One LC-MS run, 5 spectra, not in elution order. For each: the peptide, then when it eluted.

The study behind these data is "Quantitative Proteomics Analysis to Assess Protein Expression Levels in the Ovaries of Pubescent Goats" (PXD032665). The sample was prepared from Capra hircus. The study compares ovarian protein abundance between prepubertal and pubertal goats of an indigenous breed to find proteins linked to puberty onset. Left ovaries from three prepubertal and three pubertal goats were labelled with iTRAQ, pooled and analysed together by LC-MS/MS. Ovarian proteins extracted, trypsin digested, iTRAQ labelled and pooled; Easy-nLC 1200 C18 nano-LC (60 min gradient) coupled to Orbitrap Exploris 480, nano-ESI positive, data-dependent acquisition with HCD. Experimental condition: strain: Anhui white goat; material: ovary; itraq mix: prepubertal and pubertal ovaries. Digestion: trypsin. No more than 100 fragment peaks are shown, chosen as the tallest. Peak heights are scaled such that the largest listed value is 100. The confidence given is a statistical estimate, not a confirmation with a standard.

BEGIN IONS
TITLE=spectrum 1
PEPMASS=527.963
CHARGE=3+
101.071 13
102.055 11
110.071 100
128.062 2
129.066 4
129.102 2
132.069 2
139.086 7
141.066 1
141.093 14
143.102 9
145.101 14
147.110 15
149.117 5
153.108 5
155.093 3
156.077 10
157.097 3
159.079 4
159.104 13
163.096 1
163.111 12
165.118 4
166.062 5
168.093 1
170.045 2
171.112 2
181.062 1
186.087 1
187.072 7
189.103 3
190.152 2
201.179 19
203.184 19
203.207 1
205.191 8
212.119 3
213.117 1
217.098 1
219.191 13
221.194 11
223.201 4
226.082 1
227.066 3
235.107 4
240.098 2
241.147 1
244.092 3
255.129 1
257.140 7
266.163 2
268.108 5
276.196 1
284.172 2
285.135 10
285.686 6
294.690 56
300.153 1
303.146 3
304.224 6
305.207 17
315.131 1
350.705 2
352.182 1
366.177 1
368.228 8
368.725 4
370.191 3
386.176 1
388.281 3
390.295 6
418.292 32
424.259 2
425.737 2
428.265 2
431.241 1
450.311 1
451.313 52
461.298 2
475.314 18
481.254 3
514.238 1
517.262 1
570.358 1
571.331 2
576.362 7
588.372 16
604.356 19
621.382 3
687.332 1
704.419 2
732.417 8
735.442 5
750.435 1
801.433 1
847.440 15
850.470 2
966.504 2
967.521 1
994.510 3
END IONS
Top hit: (+304.21)-LGEQN(+0.98)FHK(+304.21), high, 99%
Fragment assignments: y1 451.313; y2 588.372; y2^2 294.690; y3 735.442; y3^2 368.228; y4 850.470; y4^2 425.737; b1 418.292; b2 475.314; b3 604.356; b4 732.417; b5 847.440; b6 994.510; y2-18 570.358; y5-17^2 481.254; a1 390.295; a3 576.362; a4 704.419; GE internal 187.072; QN(+0.98) internal 244.092; FH-28 internal 257.140; FH internal 285.135; imm. Q 101.071; imm. E 102.055; imm. H 110.071
tR = 30.6 min

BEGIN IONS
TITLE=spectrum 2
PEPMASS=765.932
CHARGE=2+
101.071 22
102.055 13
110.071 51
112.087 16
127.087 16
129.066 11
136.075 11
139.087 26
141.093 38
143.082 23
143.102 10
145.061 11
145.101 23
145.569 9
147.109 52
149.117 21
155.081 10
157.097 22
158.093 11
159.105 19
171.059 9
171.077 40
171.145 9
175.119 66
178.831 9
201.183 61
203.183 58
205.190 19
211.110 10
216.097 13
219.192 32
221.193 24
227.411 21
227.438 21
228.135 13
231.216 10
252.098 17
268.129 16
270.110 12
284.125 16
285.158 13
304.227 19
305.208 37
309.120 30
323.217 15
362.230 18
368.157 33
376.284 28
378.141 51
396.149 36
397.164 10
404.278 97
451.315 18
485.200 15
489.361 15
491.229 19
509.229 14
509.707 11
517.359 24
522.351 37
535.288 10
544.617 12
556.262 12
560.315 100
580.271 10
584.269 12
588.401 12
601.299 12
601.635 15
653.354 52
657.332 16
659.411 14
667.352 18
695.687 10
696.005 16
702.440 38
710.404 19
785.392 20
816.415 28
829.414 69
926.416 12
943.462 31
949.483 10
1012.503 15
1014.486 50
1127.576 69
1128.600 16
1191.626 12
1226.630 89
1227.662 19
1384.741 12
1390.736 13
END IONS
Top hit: (+304.21)-VLANPGN(+0.98)SQVAR, fairly high, 95%
Fragment assignments: y1 175.119; y5 560.315; y8 829.414; y9 943.462; y10 1014.486; y11 1127.576; b1 404.278; b2 517.359; b3 588.401; b4 702.440; y1-17 158.093; y6-18 657.332; y9-17 926.416; a1 376.284; a2 489.361; PGN(+0.98) internal 270.110; PGN(+0.98)SQ internal 485.200; PGN(+0.98)SQV internal 584.269; imm. Q 101.071; imm. R-17 112.087
tR = 32.0 min

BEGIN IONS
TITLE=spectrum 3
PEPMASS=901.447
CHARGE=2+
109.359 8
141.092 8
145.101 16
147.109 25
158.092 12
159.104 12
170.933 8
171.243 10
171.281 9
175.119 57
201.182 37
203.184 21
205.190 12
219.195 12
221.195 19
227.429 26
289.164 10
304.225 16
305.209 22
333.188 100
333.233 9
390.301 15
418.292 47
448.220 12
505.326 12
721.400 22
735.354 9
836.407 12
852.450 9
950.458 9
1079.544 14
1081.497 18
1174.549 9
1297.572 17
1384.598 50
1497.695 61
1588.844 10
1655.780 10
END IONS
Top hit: (+304.21)-LSSEMNTSTVN(+0.98)SAR, high, 99%
Fragment assignments: y1 175.119; y3 333.188; y4 448.220; y7 735.354; y8 836.407; y9 950.458; y10 1081.497; y12 1297.572; y13 1384.598; b1 418.292; b2 505.326; b4 721.400; b5 852.450; y1-17 158.092; a1 390.301
tR = 33.2 min

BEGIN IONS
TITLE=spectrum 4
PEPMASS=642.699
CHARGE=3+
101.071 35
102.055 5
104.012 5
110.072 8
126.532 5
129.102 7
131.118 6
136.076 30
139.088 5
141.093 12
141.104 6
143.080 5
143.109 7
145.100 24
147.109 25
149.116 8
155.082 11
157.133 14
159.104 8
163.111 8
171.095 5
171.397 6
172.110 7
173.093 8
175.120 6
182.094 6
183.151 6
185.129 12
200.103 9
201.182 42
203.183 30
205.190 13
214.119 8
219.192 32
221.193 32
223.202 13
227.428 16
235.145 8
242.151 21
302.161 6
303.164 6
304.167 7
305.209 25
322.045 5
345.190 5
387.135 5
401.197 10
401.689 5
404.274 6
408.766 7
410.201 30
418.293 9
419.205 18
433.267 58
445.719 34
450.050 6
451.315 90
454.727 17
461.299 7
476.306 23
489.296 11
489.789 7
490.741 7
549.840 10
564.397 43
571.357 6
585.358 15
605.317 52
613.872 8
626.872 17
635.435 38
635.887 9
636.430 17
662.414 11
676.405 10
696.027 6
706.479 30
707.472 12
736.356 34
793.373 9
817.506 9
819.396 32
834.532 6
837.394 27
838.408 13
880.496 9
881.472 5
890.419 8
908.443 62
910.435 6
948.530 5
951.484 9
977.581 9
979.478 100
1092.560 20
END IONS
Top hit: (+304.21)-QGN(+0.98)MTAALQAALK(+304.21), fairly high, 95%
Fragment assignments: y1 451.315; y2 564.397; y3 635.435; y4 706.479; y5 834.532; b1 433.267; b3 605.317; b4 736.356; b5 837.394; b6 908.443; b7 979.478; b8 1092.560; y5-17 817.506; b5-18 819.396; b6-18 890.419; a7 951.484; imm. Q 101.071; whole tag 305.209
tR = 50.9 min

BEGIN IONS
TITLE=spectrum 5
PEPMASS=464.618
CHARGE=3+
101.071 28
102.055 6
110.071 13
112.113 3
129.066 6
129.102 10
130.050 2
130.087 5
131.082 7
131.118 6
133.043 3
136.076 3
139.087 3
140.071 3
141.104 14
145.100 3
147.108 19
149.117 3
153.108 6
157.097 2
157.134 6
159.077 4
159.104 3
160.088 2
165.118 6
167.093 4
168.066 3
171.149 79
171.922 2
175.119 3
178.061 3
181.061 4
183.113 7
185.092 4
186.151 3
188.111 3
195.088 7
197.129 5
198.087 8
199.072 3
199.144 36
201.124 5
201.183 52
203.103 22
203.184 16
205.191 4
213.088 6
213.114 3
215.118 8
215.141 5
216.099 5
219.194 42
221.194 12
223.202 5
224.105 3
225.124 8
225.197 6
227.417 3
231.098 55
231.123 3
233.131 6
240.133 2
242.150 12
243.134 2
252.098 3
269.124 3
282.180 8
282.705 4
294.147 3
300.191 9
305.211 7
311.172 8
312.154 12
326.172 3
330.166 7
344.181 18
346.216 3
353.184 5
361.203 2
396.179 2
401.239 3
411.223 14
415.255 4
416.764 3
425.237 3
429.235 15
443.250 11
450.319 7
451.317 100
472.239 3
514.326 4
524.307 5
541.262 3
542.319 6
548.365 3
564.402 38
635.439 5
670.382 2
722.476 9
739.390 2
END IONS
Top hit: VVTELQSALK(+304.21), high, 99%
Fragment assignments: y1 451.317; y2 564.402; y2^2 282.705; y3 635.439; y4 722.476; b2 199.144; b3 300.191; b4 429.235; b5 542.319; b6 670.382; y5-18^2 416.764; b3-18 282.180; b4-18 411.223; b5-18 524.307; b7-18 739.390; a2 171.149; a4 401.239; a5 514.326; VTE-18 internal 312.154; TEL-18 internal 326.172; VTE internal 330.166; TEL internal 344.181; VTEL internal 443.250; TELQ internal 472.239; imm. Q 101.071; imm. E 102.055; whole tag 305.211
tR = 37.3 min